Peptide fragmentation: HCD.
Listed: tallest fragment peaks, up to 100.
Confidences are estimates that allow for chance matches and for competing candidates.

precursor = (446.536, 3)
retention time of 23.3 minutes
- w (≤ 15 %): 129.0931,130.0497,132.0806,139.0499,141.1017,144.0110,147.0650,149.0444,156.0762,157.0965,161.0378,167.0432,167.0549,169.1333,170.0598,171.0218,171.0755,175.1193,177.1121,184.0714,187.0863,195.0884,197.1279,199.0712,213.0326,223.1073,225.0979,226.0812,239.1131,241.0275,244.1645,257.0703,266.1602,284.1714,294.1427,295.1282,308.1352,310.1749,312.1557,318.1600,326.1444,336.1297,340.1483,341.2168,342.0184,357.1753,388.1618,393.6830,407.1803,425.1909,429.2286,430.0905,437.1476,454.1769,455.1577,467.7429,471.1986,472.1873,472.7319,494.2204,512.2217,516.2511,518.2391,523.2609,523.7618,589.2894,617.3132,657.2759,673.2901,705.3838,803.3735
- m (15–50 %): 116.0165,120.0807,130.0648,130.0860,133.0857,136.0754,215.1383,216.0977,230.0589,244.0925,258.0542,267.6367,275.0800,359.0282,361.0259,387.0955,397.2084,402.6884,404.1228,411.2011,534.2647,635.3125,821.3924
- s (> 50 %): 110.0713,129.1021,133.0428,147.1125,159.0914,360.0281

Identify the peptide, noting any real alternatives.
  C(cam)NEIWTHSYK (prob. 0.99)

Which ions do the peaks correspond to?
ion	m/z
imm. H	110.07
y1-H2O	129.10
y1-NH3	130.09
a1	133.04
imm. Y	136.08
y1	147.11
imm. W	159.09
int(NE-CO)	216.10
int(HS)	225.10
int(NE-H2O)	226.08
int(TH)	239.11
int(NE)	244.09
b2-H2O	257.07
b2-NH3	258.05
y4 2+	267.64
b2	275.08
int(THS-H2O)	308.14
y2	310.17
y5 2+	318.16
int(THS)	326.14
int(NEI)	357.18
b3-NH3	387.10
int(HSY)	388.16
y3	397.21
y6-NH3 2+	402.69
b3	404.12
int(WTH-H2O)	407.18
y6 2+	411.20
int(WTH)	425.19
y7 2+	467.74
b7 2+	471.20
int(WTHS)	512.22
y4-H2O	516.25
y8-H2O 2+	523.26
y8-H2O 2+ 13C	523.76
y4	534.26
y9 2+	589.29
y5	635.31
y6-H2O	803.37
y6	821.39

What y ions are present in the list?
y1, y2, y3, y4, y5, y6, y7 and y9.

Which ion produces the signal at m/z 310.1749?
The ion at m/z 310.1749 is y2, corresponding to the last 2 residues (YK), charge 1+.